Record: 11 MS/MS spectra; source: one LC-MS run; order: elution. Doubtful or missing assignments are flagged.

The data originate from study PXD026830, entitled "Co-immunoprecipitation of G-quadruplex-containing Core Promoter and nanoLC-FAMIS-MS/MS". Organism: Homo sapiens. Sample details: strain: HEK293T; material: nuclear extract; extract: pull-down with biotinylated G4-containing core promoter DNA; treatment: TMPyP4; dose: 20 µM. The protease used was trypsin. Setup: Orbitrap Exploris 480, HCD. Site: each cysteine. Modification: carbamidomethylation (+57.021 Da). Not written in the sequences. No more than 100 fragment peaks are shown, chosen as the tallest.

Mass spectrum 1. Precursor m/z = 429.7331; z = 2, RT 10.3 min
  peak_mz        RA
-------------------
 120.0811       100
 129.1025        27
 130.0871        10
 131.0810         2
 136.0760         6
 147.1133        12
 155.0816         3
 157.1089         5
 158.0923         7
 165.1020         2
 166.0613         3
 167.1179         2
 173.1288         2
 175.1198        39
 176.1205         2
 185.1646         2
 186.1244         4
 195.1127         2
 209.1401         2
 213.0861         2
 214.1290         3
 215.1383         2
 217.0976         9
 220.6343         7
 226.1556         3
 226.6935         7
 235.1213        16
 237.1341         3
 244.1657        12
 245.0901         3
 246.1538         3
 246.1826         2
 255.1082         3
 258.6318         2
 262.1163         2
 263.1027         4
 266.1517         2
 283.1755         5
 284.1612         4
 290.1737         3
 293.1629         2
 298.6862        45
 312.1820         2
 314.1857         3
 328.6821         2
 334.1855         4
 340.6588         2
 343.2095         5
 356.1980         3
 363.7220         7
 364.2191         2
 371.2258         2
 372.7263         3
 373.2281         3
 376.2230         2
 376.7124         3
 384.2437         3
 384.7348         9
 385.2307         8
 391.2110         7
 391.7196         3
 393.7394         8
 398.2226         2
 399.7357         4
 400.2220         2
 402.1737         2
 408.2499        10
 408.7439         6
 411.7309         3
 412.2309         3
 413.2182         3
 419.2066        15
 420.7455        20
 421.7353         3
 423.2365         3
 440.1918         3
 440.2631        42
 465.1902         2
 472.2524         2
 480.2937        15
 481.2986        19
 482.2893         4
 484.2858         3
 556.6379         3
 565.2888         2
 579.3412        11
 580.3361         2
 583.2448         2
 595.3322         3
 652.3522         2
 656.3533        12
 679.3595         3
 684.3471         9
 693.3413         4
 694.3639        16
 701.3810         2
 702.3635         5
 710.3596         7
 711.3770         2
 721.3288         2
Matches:
* FDRPPAR | probable
Chemical formula: C38H59N13O10
Explained intensity: 49%
From protein: Serine/arginine-rich splicing factor 7 (SRSF7, Q16629)
Position in protein: 91-97
Stretches of unproven order: none
Assignments:
  175.1198 y1
  246.1538 y2
  343.2095 y3
  440.2631 y4
  220.6343 y4^2
  298.6862 y5^2
  356.1980 y6^2
  263.1027 b2
  419.2066 b3
  258.6318 b4^2
  684.3471 b6
  157.1089 y1-18
  158.0923 y1-17
  423.2365 y4-17
  579.3412 y5-17
  290.1737 y5-17^2
  694.3639 y6-17
  245.0901 b2-18
  402.1737 b3-17
  391.2110 a3
  656.3533 a6
  167.1179 int PP-28
  195.1127 int PP
  266.1517 int PPA
  120.0811 imm(F)

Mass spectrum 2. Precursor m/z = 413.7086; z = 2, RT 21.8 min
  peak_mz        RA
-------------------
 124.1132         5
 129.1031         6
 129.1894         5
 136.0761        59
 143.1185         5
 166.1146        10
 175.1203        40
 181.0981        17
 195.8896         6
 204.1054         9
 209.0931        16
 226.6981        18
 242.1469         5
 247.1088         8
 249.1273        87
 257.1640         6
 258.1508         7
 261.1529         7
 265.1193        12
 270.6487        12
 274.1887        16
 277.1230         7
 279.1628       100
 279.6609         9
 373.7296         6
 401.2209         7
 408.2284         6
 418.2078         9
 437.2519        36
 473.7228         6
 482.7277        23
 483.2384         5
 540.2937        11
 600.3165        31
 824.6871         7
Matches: no peptide assigned

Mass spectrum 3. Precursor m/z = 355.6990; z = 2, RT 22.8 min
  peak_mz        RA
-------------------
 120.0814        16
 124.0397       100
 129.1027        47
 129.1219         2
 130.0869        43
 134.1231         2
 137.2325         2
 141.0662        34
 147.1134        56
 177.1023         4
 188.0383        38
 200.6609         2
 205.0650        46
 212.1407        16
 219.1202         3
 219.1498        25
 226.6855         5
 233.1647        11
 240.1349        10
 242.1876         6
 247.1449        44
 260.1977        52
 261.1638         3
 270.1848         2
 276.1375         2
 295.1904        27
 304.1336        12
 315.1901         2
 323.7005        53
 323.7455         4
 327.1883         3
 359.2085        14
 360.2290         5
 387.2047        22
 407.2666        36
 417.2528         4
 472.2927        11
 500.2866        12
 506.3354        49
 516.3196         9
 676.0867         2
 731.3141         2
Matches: no confident match

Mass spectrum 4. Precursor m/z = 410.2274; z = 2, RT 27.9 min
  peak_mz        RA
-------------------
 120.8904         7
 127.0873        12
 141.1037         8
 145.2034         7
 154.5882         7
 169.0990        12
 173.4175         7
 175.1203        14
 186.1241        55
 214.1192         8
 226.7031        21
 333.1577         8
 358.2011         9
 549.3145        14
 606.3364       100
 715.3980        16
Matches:
* NVGFQVR | possible
Assignments:
  175.1203 y1
  549.3145 y4
  606.3364 y5
  214.1192 b2
  186.1241 a2
  333.1577 int GFQ

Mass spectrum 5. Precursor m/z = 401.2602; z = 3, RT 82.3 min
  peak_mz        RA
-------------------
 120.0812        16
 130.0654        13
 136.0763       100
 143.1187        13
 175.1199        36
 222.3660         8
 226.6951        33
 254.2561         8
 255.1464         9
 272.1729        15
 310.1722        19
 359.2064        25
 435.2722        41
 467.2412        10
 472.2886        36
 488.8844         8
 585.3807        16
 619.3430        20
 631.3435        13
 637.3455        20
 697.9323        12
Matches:
* KVLLYLLSPR | confident
Chemical formula: C58H100N14O13
Explained intensity: 50%
From protein: Pumilio homolog 3 (PUM3, Q15397)
Position in protein: 440-449
Stretches of unproven order: K1-Y5
Assignments:
  175.1199 y1
  272.1729 y2
  359.2064 y3
  472.2886 y4
  585.3807 y5
  255.1464 y2-17
  136.0763 imm(Y)

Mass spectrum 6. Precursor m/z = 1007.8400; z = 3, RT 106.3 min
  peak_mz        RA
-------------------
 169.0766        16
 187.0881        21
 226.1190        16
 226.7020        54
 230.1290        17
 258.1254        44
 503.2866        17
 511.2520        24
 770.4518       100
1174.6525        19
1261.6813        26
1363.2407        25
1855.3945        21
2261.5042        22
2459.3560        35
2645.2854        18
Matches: unidentified

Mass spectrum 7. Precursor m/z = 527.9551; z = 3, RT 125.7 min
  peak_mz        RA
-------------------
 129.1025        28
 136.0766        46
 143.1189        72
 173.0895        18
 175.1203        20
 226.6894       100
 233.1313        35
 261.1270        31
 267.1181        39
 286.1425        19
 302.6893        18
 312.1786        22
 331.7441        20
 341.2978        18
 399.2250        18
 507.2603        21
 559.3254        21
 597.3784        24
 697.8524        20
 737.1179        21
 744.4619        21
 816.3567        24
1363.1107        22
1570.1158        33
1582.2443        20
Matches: no reliable match

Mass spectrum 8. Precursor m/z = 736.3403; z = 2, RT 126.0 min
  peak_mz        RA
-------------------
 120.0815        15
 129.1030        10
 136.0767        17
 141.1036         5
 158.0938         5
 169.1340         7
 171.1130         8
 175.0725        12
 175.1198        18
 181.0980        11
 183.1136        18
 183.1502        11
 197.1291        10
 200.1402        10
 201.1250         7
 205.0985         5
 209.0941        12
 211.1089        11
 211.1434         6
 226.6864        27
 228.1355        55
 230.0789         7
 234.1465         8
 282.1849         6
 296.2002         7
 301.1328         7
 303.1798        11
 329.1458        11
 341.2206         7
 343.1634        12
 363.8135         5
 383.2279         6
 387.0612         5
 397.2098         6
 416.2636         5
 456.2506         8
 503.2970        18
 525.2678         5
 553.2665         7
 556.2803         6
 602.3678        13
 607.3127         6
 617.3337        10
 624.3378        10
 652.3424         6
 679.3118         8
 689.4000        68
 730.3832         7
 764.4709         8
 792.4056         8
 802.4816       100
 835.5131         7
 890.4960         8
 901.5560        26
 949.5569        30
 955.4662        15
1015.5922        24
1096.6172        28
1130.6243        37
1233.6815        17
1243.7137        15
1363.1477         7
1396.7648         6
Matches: no confident match
Part of the spectrum fits: LNLDNVISVSIGAR, charge 2, m/z 735.92; its peaks: y1 175.1198, b2 228.1355, y3 303.1798, b3 341.2206, y4 416.2636, y5 503.2970, y8 802.4816, y10 1015.5922

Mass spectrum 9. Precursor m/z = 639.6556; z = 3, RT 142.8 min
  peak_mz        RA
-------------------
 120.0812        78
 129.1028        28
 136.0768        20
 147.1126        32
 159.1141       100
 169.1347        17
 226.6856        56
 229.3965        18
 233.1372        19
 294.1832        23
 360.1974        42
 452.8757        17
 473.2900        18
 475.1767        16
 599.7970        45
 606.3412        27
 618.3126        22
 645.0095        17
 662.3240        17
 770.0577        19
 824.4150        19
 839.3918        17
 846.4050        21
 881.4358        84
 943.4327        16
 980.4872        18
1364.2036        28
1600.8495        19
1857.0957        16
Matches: unidentified

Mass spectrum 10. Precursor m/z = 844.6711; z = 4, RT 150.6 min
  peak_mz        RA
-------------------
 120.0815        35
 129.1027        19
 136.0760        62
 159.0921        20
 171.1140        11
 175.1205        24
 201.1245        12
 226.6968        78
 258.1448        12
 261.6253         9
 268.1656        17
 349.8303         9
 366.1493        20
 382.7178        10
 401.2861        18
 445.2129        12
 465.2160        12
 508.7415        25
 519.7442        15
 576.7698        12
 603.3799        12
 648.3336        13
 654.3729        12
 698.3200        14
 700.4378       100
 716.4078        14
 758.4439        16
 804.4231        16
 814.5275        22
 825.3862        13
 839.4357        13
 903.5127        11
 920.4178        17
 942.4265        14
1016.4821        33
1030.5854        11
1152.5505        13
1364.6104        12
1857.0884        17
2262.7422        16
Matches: no peptide assigned
Part of the spectrum fits: MAYVVDLDDEYADTDIPTTLIR, charge 3, m/z 843.74; its peaks: y1 175.1205, b3 366.1493, y3 401.2861, b4 465.2160, y5 603.3799, y6 700.4378

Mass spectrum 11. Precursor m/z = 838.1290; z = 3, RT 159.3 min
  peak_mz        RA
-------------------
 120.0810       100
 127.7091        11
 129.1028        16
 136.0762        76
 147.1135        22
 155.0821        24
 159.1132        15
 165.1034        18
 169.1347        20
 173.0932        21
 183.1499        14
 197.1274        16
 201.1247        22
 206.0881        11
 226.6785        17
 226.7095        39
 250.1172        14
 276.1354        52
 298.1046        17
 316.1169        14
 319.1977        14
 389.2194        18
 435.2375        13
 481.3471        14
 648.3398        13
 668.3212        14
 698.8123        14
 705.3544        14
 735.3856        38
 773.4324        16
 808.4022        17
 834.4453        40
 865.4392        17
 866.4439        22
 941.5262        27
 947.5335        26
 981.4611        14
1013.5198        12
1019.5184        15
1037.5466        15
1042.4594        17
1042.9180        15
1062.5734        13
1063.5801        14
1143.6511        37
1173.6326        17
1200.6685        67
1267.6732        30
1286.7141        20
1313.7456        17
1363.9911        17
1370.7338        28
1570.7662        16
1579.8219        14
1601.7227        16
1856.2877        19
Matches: none found